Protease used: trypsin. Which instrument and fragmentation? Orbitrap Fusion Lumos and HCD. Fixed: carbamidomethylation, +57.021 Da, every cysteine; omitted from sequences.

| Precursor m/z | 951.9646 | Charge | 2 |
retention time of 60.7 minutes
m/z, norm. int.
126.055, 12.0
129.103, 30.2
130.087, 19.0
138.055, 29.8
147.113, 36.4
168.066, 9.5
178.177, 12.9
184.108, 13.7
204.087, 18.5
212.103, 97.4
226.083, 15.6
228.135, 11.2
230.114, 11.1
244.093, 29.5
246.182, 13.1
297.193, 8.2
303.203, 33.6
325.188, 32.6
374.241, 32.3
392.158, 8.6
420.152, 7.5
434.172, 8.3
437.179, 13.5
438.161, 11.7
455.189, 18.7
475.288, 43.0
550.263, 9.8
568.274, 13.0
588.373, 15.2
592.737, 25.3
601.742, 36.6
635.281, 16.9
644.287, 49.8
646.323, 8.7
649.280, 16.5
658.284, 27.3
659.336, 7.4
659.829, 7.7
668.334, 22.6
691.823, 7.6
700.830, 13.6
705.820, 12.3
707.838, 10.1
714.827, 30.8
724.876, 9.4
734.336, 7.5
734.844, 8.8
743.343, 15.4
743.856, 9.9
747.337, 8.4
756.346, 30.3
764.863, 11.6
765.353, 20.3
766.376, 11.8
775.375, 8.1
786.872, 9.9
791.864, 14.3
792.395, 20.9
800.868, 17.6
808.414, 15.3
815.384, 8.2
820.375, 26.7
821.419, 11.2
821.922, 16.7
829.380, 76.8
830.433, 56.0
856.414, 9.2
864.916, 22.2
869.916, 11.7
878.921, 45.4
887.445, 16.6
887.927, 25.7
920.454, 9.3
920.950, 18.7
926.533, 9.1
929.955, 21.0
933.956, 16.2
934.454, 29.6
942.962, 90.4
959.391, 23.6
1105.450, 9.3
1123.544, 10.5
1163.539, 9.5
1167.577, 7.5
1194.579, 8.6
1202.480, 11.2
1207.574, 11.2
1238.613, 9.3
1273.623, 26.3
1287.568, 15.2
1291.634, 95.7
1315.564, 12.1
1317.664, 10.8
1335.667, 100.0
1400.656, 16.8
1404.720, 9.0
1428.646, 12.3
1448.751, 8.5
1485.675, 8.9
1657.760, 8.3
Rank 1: ENPNLPAGQENIITAGVK + a calcium ion in place of two protons (+37.947 Da) (site open) (confidence 90%)
Neutral mass: 1901.915 Da
Identified fragments:
m/z 147.113: y1
m/z 246.182: y2
m/z 303.203: y3
m/z 374.241: y4
m/z 475.288: y5
m/z 588.373: y6
m/z 1167.577: y11
m/z 1238.613: y12
m/z 1335.667: y13
m/z 668.334: y13²⁺
m/z 1448.751: y14
m/z 724.876: y14²⁺
m/z 887.445: y17²⁺
m/z 244.093: b2
m/z 455.189: b4
m/z 568.274: b5
m/z 1202.480: b11
m/z 1315.564: b12
m/z 1428.646: b13
m/z 1657.760: b16
m/z 129.103: y1-H2O
m/z 130.087: y1-NH3
m/z 659.336: y13-H2O²⁺
m/z 821.419: y16-H2O²⁺
m/z 226.083: b2-H2O
m/z 437.179: b4-H2O
m/z 438.161: b4-NH3
m/z 550.263: b5-H2O
m/z 775.375: b8-H2O
m/z 1287.568: a12
m/z 1400.656: a13
m/z 942.962: prec-H2O²⁺
m/z 212.103: internal-TAG-H2O
m/z 228.135: internal-AGV
m/z 230.114: internal-TAG
m/z 325.188: internal-PNL
m/z 821.922: y16-H2O²⁺ 13C